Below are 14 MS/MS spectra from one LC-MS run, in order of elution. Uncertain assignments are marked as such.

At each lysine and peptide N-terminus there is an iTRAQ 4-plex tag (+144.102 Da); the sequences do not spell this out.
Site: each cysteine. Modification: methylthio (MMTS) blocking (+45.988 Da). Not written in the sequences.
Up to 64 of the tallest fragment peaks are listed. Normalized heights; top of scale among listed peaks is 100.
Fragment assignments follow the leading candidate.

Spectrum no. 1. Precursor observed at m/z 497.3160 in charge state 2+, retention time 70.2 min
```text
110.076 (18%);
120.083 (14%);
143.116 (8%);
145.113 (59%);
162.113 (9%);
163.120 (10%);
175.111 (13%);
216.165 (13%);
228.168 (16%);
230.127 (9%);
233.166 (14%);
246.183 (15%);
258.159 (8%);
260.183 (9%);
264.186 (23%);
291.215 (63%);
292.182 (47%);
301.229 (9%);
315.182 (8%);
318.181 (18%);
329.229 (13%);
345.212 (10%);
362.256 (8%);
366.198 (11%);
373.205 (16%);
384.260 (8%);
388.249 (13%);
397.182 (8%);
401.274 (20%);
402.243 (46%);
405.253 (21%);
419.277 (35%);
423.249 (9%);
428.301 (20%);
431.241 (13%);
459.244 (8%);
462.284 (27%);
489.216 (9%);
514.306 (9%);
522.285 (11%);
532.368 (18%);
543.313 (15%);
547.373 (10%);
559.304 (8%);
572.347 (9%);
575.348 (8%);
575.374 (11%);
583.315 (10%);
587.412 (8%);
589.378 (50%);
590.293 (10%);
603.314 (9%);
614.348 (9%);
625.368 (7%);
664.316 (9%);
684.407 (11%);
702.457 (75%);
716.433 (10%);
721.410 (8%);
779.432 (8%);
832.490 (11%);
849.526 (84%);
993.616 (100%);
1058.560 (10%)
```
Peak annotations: 291.215 is y1 +K, 532.368 is y4 +GAI, 702.457 is y6 +GL, 292.182 is b1 +F, 462.284 is b3 +GL, 264.186 is a1, 120.083 is immonium F
Sequences that fit:
1) FGLGAIK, 0.60

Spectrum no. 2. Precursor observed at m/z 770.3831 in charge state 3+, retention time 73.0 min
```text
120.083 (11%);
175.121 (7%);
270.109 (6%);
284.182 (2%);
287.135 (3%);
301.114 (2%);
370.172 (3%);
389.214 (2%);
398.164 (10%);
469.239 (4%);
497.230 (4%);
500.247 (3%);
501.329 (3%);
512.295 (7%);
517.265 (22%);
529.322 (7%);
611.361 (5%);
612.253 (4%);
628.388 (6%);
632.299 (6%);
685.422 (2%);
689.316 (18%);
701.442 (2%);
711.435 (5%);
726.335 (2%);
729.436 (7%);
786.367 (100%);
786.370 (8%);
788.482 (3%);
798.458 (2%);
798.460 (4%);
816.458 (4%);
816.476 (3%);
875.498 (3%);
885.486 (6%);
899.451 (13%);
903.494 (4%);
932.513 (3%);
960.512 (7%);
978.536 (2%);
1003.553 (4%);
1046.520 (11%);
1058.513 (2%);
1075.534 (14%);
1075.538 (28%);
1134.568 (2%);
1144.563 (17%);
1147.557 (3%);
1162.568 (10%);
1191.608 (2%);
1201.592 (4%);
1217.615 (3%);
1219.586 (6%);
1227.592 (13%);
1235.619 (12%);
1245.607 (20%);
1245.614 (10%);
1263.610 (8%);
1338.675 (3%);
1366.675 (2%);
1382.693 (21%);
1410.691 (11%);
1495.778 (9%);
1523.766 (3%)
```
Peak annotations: 175.121 is y1 +R, 389.214 is y3 +VD, 517.265 is y4 +Q, 632.299 is y5 +D, 689.316 is y6 +G, 786.370 is y7 +P, 899.451 is y8 +I, 1046.520 is y9 +F, 1147.557 is y10 +T, 529.322 is b3 +RVE, 628.388 is b4 +V, 729.436 is b5 +T, 816.476 is b6 +S, 903.494 is b7 +S, 960.512 is b8 +G, 1075.538 is b9 +D, 1162.568 is b10 +S, 1263.610 is b11 +T, 1410.691 is b12 +F, 1523.766 is b13 +I, 500.247 is y4-NH3, 512.295 is b3-NH3, 611.361 is b4-NH3, 711.435 is b5-H2O, 798.460 is b6-H2O, 885.486 is b7-H2O, 1058.513 is b9-NH3, 1144.563 is b10-H2O, 1245.614 is b11-H2O, 501.329 is a3, 701.442 is a5, 875.498 is a7, 1235.619 is a11, 1382.693 is a12, 1495.778 is a13, 270.109 is PGD internal, 301.114 is GDQ internal, 398.164 is PGDQ internal, 497.230 is PGDQV internal, 120.083 is immonium F
Sequences that fit:
1) RVEVTSSGDSTFIPGDQVDR, 0.99
Molecular formula: C94[13C]3H157N28[15N]O36
Calculated monoisotopic mass: 2308.1417 Da
Cleavages seen: 16 of 19
Order taken from the database: R1-E3, V18-D19

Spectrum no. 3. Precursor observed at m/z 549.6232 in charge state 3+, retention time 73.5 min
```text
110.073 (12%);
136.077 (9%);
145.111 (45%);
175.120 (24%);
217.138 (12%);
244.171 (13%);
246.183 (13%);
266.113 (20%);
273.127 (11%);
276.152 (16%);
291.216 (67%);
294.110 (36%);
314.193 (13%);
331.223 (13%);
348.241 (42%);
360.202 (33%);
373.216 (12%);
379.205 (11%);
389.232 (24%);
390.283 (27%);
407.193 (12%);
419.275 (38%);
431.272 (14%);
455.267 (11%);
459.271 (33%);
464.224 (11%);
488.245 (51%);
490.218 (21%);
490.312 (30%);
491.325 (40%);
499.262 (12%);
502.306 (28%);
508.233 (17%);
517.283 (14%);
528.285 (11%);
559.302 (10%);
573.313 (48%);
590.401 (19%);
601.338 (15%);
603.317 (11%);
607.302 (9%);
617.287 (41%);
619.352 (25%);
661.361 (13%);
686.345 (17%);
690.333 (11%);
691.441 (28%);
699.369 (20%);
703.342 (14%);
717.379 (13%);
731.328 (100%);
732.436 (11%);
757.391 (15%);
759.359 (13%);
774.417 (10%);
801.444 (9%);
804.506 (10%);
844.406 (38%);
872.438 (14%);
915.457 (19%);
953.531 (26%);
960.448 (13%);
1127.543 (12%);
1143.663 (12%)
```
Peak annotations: 291.216 is y1 +K, 348.241 is y2 +G, 419.275 is y3 +A, 490.312 is y4 +A, 619.352 is y5 +E, 732.436 is y6 +L, 373.216 is b2 +VE, 488.245 is b3 +D, 617.287 is b4 +E, 731.328 is b5 +N, 844.406 is b6 +I, 915.457 is b7 +A, 601.338 is y5-H2O
Sequences that fit:
1) VEDENIALEAAGK, 0.99
Molecular formula: C65[13C]6H119N17[15N]2O25
Calculated monoisotopic mass: 1645.8767 Da
Cleavages seen: 11 of 12
Order taken from the database: V1-E2

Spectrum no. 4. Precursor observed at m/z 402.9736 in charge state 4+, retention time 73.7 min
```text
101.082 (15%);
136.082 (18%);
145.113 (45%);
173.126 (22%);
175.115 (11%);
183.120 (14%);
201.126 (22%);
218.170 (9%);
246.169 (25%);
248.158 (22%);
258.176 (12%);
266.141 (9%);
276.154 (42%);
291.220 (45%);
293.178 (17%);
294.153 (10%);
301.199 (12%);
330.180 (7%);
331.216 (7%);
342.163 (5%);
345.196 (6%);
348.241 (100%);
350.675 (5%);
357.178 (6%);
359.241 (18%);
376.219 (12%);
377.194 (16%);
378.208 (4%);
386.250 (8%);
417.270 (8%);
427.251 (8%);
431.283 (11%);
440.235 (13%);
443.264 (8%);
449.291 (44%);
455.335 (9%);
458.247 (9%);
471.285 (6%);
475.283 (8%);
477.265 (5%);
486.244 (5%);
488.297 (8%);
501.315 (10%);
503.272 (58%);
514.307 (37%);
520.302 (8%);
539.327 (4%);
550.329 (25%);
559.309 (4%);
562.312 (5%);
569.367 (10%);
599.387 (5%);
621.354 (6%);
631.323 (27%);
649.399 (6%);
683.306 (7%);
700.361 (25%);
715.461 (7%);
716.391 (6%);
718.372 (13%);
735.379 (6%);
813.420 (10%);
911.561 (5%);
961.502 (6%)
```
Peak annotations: 291.220 is y1 +K, 348.241 is y2 +G, 449.291 is y3 +T, 550.329 is y4 +T, 649.399 is y5 +V, 276.154 is b1 +M, 503.272 is b3 +QV, 631.323 is b4 +Q, 718.372 is b5 +S, 331.216 is y2-NH3, 431.283 is y3-H2O, 486.244 is b3-NH3, 700.361 is b5-H2O, 248.158 is a1, 376.219 is a2, 475.283 is a3, 201.126 is SL internal
Sequences that fit:
1) MQVQSLEVTTGK, 0.99
Molecular formula: C63[13C]6H121N17[15N]2O22S
Calculated monoisotopic mass: 1607.8796 Da
Cleavages seen: 9 of 11
Order taken from the database: Q2-V3, L6-E7

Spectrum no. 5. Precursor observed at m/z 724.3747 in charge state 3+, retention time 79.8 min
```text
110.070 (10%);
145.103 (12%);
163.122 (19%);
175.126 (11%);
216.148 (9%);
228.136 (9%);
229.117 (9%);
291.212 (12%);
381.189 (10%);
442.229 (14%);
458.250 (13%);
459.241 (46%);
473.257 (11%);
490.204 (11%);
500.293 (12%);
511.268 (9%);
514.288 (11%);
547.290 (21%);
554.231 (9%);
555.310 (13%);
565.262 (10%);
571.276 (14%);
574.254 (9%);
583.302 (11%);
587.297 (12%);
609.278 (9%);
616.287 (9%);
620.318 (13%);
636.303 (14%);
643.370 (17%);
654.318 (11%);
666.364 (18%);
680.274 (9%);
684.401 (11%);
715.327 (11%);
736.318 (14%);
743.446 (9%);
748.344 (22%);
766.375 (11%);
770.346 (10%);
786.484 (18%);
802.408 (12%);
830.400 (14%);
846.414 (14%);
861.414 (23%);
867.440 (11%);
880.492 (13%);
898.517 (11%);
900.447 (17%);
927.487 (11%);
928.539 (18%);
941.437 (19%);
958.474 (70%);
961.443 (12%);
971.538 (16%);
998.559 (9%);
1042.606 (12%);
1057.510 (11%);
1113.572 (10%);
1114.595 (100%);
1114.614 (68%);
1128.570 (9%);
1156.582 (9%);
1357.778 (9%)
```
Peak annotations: 459.241 is y3 +HFR, 748.344 is y6 +SSD, 861.414 is y7 +L, 958.474 is y8 +P, 216.148 is b1 +A, 928.539 is b7, 500.293 is b8(2+) +A, 1114.595 is b9 +D, 941.437 is y8-NH3, 110.070 is immonium H
Sequences that fit:
1) AVRETLNADVPLSSDHFR, 0.90
Molecular formula: C91[13C]3H151N28[15N]O30
Calculated monoisotopic mass: 2170.1253 Da
Cleavages seen: 8 of 17
Order taken from the database: V2-N7, S13-D15, H16-R18

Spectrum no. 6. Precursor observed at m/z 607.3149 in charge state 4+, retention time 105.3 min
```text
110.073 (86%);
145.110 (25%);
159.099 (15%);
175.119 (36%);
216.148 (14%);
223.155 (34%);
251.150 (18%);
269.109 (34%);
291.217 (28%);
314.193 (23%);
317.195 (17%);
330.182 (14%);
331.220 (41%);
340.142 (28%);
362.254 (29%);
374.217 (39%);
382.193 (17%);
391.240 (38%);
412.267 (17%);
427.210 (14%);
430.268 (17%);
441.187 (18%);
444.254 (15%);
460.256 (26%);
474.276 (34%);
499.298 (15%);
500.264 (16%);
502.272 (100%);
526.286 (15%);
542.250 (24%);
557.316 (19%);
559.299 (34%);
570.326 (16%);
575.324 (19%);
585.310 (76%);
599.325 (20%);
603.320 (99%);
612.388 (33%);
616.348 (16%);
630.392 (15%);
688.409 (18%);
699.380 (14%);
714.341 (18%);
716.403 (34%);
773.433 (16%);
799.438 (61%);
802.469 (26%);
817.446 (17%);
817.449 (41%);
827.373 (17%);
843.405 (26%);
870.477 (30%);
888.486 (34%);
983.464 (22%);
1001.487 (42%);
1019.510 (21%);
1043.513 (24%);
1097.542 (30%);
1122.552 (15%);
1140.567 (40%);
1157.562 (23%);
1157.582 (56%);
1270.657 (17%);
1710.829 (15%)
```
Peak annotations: 175.119 is y1 +R, 331.220 is y2 +R, 616.348 is y5 +VAD, 1157.582 is y10, 1270.657 is y11 +L, 1710.829 is y15, 216.148 is b1 +A, 317.195 is b2 +T, 374.217 is b3 +G, 502.272 is b4 +Q, 603.320 is b5 +T, 716.403 is b6 +I, 817.449 is b7 +T, 888.486 is b8 +A, 314.193 is y2-NH3, 500.264 is y4-NH3, 599.325 is y5-NH3, 714.341 is y6-NH3, 843.405 is y7-NH3, 1043.513 is y9-NH3, 1140.567 is y10-NH3, 1097.542 is y20-NH3(2+), 585.310 is b5-H2O, 699.380 is b6-NH3, 799.438 is b7-H2O, 870.477 is b8-H2O, 474.276 is a4, 575.324 is a5, 688.409 is a6, 223.155 is HL-CO internal, 251.150 is HL internal, 340.142 is AMH internal, 441.187 is TAMH internal, 110.073 is immonium H, 145.110 is cleaved tag
Sequences that fit:
1) ATGQTITAMHLPSIEDVADRR, 0.99
Molecular formula: C99[13C]3H172N31[15N]O34S
Calculated monoisotopic mass: 2425.2505 Da
Cleavages seen: 13 of 20
Order taken from the database: M9-H10, P12-D16, V17-D19

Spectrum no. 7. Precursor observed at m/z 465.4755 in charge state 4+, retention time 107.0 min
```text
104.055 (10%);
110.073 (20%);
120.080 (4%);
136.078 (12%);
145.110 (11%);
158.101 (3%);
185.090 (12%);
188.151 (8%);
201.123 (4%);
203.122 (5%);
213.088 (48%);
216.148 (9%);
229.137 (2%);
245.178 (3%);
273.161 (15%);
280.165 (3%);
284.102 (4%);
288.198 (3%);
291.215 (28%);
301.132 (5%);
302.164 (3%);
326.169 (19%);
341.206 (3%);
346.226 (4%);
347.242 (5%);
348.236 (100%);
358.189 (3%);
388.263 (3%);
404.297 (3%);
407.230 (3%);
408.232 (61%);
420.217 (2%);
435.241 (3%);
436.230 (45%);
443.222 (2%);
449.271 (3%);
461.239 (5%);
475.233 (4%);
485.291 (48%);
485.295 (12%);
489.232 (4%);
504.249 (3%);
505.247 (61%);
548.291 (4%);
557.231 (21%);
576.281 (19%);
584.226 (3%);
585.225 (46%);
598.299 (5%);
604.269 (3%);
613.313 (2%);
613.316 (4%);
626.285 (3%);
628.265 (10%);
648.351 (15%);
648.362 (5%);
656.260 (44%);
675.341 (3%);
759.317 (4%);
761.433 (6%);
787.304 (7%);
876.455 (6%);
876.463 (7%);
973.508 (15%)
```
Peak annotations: 291.215 is y1 +K, 348.236 is y2 +G, 485.295 is y3 +H, 648.362 is y4 +Y, 761.433 is y5 +L, 876.463 is y6 +D, 973.508 is y7 +P, 475.233 is y11(3+), 216.148 is b1 +A, 436.230 is b3 +GY, 585.225 is b4 +C, 656.260 is b5 +A, 787.304 is b6 +M, 188.151 is a1, 408.232 is a3, 557.231 is a4, 628.265 is a5, 185.090 is PD-CO internal, 213.088 is PD internal, 326.169 is PDL internal, 489.232 is PDLY internal, 104.055 is immonium M, 110.073 is immonium H, 136.078 is immonium Y, 145.110 is cleaved tag
Sequences that fit:
1) AGYCAMVPDLYHGK, 0.99
Molecular formula: C77[13C]6H127N19[15N]2O21S3
Calculated monoisotopic mass: 1857.8820 Da
Cleavages seen: 12 of 13
Order taken from the database: G2-Y3

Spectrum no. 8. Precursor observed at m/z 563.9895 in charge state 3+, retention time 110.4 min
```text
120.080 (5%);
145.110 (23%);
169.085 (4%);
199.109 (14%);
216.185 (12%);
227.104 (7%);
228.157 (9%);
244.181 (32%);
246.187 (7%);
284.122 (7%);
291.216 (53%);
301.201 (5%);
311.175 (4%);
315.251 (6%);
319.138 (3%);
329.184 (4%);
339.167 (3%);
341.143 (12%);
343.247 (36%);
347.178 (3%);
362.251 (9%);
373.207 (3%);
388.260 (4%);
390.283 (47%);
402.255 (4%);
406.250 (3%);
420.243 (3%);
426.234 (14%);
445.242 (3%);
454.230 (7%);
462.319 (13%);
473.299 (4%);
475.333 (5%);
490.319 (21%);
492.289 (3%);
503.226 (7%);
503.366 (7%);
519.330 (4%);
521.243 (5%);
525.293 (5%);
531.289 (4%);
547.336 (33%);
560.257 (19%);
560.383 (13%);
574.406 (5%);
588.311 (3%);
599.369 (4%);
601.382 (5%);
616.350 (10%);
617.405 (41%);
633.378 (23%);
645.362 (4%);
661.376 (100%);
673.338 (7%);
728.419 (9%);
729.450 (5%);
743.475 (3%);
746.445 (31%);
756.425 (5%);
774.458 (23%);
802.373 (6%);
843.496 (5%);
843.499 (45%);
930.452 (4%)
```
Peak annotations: 291.216 is y1 +K, 362.251 is y2 +A, 475.333 is y3 +L, 574.406 is y4 +V, 560.257 is b4, 673.338 is b5 +L, 802.373 is b6 +E, 930.452 is b7 +Q, 743.475 is y6-NH3, 145.110 is cleaved tag
Sequences that fit:
1) GGWDLEQSVVLAK, 0.90
Molecular formula: C71[13C]6H124N18[15N]2O22
Calculated monoisotopic mass: 1688.9341 Da
Cleavages seen: 8 of 12
Order taken from the database: G1-D4, S8-V9

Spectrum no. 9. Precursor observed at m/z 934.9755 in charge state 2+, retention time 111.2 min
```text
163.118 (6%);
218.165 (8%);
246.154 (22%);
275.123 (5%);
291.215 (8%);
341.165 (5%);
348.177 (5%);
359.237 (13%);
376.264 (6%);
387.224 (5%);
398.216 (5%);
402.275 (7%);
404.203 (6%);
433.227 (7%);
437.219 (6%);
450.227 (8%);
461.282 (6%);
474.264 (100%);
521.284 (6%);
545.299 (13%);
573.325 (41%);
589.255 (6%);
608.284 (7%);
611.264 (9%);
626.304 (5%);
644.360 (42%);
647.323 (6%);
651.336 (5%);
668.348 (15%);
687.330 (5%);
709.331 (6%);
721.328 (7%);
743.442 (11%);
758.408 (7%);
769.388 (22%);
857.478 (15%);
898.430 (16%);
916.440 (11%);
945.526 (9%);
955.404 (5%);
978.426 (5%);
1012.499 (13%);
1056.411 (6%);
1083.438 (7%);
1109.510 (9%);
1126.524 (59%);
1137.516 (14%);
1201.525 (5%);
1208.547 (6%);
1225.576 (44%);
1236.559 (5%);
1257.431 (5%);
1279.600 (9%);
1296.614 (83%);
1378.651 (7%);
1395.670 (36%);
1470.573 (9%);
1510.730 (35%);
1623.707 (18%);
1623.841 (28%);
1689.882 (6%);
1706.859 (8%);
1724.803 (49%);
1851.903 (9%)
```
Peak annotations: 521.284 is y4, 668.348 is y5 +F, 769.388 is y6 +T, 898.430 is y7 +E, 1012.499 is y8 +N, 1126.524 is y9 +N, 1225.576 is y10 +V, 1296.614 is y11 +A, 1395.670 is y12 +V, 1510.730 is y13 +D, 1623.841 is y14 +L, 246.154 is b1 +T, 359.237 is b2 +L, 474.264 is b3 +D, 573.325 is b4 +V, 644.360 is b5 +A, 743.442 is b6 +V, 857.478 is b7 +N, 433.227 is y3-NH3, 651.336 is y5-NH3, 1109.510 is y9-NH3, 1208.547 is y10-NH3, 1279.600 is y11-NH3, 1378.651 is y12-NH3, 218.165 is a1
Sequences that fit:
1) TLDVAVNNETFAQFR, 0.99
Molecular formula: C80[13C]3H129N22[15N]O26
Calculated monoisotopic mass: 1867.9550 Da
Cleavages seen: 11 of 14
Order taken from the database: A12-R15

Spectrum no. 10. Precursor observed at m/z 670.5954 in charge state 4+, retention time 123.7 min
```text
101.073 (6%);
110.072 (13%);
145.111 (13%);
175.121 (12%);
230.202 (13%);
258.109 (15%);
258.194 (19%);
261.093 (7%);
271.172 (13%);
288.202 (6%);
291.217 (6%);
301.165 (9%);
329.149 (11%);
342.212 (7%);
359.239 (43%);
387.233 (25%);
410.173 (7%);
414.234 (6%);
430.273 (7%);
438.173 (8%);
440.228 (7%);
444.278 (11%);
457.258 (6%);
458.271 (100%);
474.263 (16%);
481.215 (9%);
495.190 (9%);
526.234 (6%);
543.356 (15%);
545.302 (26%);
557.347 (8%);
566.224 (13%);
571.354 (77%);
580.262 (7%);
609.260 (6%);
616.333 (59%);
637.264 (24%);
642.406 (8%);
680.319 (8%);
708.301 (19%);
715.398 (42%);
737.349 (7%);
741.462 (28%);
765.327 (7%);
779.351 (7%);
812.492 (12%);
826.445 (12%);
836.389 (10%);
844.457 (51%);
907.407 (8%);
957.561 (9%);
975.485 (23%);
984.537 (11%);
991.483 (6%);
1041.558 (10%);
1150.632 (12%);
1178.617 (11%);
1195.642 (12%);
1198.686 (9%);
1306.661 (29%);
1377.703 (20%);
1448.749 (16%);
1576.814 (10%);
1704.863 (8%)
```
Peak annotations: 175.121 is y1 +R, 288.202 is y2 +L, 359.239 is y3 +A, 474.263 is y4 +D, 545.302 is y5 +A, 616.333 is y6 +A, 715.398 is y7 +V, 844.457 is y8 +E, 975.485 is y9 +M, 258.194 is b1 +L, 387.233 is b2 +E, 458.271 is b3 +A, 571.354 is b4 +I, 741.462 is b6 +VA, 812.492 is b7 +A, 984.537 is b9 +GD, 1041.558 is b10 +G, 1178.617 is b11 +H, 1306.661 is b12 +Q, 1377.703 is b13 +A, 1448.749 is b14 +A, 1576.814 is b15 +Q, 1704.863 is b16 +Q, 271.172 is y2-NH3, 342.212 is y3-NH3, 826.445 is y8-H2O, 230.202 is a1, 430.273 is a3, 543.356 is a4, 1150.632 is a11, 110.072 is immonium H
Sequences that fit:
1) LEAIVAAGDGHQAAQQMEVAADALR, 0.99
Molecular formula: C110[13C]3H187N34[15N]O38S
Calculated monoisotopic mass: 2678.3568 Da
Cleavages seen: 22 of 24
Order taken from the database: V5-A6, G8-D9

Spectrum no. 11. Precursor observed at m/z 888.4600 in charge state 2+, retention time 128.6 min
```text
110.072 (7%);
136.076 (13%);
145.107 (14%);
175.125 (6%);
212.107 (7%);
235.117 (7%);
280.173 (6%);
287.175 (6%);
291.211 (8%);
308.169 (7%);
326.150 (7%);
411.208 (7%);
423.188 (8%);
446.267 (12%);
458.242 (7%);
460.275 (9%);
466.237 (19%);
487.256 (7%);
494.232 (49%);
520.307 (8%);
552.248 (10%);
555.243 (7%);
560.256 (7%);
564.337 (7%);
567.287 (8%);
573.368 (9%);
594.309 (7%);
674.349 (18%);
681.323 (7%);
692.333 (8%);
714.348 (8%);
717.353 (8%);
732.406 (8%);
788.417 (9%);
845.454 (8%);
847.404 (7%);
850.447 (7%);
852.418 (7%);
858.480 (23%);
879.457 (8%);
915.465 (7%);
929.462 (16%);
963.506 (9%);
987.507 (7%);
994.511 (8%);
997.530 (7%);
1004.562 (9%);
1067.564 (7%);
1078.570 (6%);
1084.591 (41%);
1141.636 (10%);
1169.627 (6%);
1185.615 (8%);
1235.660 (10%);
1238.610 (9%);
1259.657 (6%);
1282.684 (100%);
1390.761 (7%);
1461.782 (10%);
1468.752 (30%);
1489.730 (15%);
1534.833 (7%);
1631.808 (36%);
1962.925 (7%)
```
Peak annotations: 446.267 is y4, 1084.591 is y10, 1282.684 is y12 +PT, 1468.752 is y14 +GE, 308.169 is b1 +Y, 494.232 is b3 +GE, 692.333 is b5 +PT, 1067.564 is y10-NH3, 280.173 is a1, 466.237 is a3, 879.457 is precursor-H2O(2+), 136.076 is immonium Y, 145.107 is cleaved tag
Sequences that fit:
1) YGEPTPEALVESALR, 0.90
Molecular formula: C76[13C]3H126N19[15N]O26
Calculated monoisotopic mass: 1774.9223 Da
Cleavages seen: 4 of 14
Order taken from the database: G2-E3, P4-T5, P6-E11, S12-R15

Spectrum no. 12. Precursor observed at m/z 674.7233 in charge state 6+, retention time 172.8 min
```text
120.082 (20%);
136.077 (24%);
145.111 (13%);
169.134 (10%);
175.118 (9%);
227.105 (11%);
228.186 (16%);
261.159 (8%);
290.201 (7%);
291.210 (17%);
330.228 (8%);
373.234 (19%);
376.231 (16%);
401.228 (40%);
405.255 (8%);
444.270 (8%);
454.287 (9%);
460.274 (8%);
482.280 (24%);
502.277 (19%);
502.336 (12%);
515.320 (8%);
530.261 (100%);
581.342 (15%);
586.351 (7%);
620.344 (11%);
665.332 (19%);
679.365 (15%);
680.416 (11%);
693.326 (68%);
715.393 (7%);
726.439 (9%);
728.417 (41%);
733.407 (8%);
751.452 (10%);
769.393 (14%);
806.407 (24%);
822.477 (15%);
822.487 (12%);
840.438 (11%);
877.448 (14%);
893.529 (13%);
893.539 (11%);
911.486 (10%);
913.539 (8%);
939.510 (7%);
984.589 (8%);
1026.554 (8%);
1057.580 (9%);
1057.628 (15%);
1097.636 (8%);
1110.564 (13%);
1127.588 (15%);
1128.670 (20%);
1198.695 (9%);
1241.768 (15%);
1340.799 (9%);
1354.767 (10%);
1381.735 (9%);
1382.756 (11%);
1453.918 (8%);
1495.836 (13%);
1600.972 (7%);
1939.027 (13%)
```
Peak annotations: 175.118 is y1 +R, 502.336 is y4 +LIT, 728.417 is y6 +PE, 1057.628 is y8 +GK, 1128.670 is y9 +A, 1241.768 is y10 +L, 1340.799 is y11 +V, 1453.918 is y12 +L, 1600.972 is y13 +F, 401.228 is b3 +AGQ, 530.261 is b4 +E, 693.326 is b5 +Y, 806.407 is b6 +L, 877.448 is b7 +A, 1127.588 is b10-NH3, 373.234 is a3, 665.332 is a5, 261.159 is LF internal, 120.082 is immonium F, 136.077 is immonium Y
Sequences that fit:
1) AGQEYLAAPVFGRPDAAAAGKLFLVLAGKPELITR, 0.90
Molecular formula: C179[13C]9H304N47[15N]3O48
Calculated monoisotopic mass: 4042.3097 Da
Cleavages seen: 14 of 34
Order taken from the database: A1-Q3, A8-L22, G28-K29, P30-E31, L32-T34

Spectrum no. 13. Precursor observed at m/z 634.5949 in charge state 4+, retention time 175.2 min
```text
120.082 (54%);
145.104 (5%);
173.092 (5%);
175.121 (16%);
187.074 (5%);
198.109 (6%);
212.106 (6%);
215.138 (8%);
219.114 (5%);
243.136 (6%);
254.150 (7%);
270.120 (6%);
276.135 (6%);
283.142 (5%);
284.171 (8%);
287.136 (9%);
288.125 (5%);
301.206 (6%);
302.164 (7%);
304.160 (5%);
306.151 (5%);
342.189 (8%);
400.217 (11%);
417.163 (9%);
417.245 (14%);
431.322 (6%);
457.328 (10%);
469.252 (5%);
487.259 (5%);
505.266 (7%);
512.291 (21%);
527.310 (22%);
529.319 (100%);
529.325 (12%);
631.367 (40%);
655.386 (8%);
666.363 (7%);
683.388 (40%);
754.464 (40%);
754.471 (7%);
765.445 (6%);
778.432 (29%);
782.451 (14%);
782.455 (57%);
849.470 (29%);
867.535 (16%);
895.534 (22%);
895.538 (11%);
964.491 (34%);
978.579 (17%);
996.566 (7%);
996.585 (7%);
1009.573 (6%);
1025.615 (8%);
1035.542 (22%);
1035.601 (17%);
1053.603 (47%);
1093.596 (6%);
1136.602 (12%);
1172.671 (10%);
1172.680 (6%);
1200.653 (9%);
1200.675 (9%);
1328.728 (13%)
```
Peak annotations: 175.121 is y1 +R, 304.160 is y2 +E, 417.245 is y3 +L, 631.367 is y5 +TL, 778.432 is y6 +F, 849.470 is y7 +A, 964.491 is y8 +D, 1035.542 is y9 +A, 1136.602 is y10 +T, 301.206 is b1 +R, 529.319 is b3 +ID, 683.388 is b5 +PG, 782.455 is b6 +V, 895.538 is b7 +L, 996.585 is b8 +T, 1053.603 is b9 +G, 527.310 is b9(2+), 1200.675 is b10 +F, 1328.728 is b12 +AG, 287.136 is y2-NH3, 400.217 is y3-NH3, 512.291 is b3-NH3, 666.363 is b5-NH3, 765.445 is b6-NH3, 978.579 is b8-H2O, 1035.601 is b9-H2O, 754.464 is a6, 1025.615 is a9, 1172.680 is a10, 173.092 is AT internal, 215.138 is LT internal, 120.082 is immonium F
Sequences that fit:
1) RIDPGVLTGFAGATADAFTLLER, 0.99
Molecular formula: C111[13C]3H183N30[15N]O34
Calculated monoisotopic mass: 2534.3615 Da
Cleavages seen: 18 of 22
Order taken from the database: I2-D3, P4-G5, A11-G12, T19-L20

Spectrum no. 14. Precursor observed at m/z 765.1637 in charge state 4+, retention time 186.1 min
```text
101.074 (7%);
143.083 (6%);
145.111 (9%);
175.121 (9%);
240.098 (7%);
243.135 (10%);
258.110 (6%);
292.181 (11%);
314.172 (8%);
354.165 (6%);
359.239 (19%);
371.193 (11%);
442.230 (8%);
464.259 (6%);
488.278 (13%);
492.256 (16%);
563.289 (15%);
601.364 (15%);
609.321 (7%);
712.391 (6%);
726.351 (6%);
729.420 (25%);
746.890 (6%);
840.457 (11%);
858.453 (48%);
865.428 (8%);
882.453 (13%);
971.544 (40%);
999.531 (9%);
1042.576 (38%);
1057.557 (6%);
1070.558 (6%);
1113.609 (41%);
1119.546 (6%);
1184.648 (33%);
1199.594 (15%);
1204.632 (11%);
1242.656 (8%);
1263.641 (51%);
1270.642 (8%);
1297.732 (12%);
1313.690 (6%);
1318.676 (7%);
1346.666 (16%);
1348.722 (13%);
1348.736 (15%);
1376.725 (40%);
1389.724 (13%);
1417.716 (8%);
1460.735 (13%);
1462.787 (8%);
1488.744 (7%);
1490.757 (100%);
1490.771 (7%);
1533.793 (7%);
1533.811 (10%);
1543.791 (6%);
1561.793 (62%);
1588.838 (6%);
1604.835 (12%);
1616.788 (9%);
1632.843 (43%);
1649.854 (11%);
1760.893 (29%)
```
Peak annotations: 175.121 is y1 +R, 359.239 is y3 +AI, 488.278 is y4 +E, 601.364 is y5 +L, 729.420 is y6 +Q, 858.453 is y7 +E, 971.544 is y8 +L, 1042.576 is y9 +A, 1113.609 is y10 +A, 1184.648 is y11 +A, 1297.732 is y12 +L, 292.181 is b1 +F, 492.256 is b3 +AE, 563.289 is b4 +A, 726.351 is b5 +Y, 882.453 is b6 +R, 1263.641 is b11, 1376.725 is b12 +L, 1490.771 is b13 +N, 1561.793 is b14 +A, 1632.843 is b15 +A, 1760.893 is b16 +Q, 712.391 is y6-NH3, 840.457 is y7-H2O, 865.428 is b6-NH3, 1543.791 is b14-H2O, 999.531 is b19-H2O(2+), 464.259 is a3, 1348.736 is a12, 1462.787 is a13, 1533.811 is a14
Sequences that fit:
1) FAEAYRPGLGGLNAAQLAAALEQLEAIR, 0.99
Molecular formula: C134[13C]3H221N38[15N]O40
Calculated monoisotopic mass: 3056.6529 Da
Cleavages seen: 21 of 27
Order taken from the database: A2-E3, P7-G11, A26-I27

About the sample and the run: Material from Acidithiobacillus ferrooxidans ATCC 53993 was analysed. Sample conditions: strain: ATCC 53993; material: cells; itraq mix: control (114), adapted to 100 mM CdSO4 (115), 60 min shock in 75 mM CdSO4 (116). Proteolysis was carried out with trypsin. The experiment used TripleTOF 5600 as its mass spectrometer.